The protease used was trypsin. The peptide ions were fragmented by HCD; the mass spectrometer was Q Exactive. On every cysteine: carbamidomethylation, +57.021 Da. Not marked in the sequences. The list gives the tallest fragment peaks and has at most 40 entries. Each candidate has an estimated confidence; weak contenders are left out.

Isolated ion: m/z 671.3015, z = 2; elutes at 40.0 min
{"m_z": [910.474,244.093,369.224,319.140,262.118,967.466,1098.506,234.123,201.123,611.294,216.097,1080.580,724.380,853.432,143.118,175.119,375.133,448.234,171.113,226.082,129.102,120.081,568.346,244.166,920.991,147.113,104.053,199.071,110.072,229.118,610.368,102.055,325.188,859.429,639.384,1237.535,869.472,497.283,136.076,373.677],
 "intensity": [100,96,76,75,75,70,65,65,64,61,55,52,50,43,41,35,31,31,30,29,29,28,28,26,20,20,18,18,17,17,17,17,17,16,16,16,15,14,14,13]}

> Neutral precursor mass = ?
1340.588 Da, which is the difference m/z − 1.00728 multiplied by 2.

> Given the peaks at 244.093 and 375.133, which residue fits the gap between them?
They sit 131.040 apart, and that matches methionine (M) (residue mass 131.040).

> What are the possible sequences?
NEMNELYCLR
Assignment confidence: very high
Competing matches: none

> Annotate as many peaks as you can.
244.093 [b2], 967.466 [y7], 1098.506 [y8], 611.294 [y4], 216.097 [a2], 724.380 [y5], 175.119 [y1], 375.133 [b3], 448.234 [y3], 226.082 [b2-H2O], 104.053 [imm. M], 102.055 [imm. E], 136.076 [imm. Y]

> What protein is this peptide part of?
LIM domain-containing protein (PSYICH_LOCUS14253, A0A9P0DCP8), residues 252 to 261.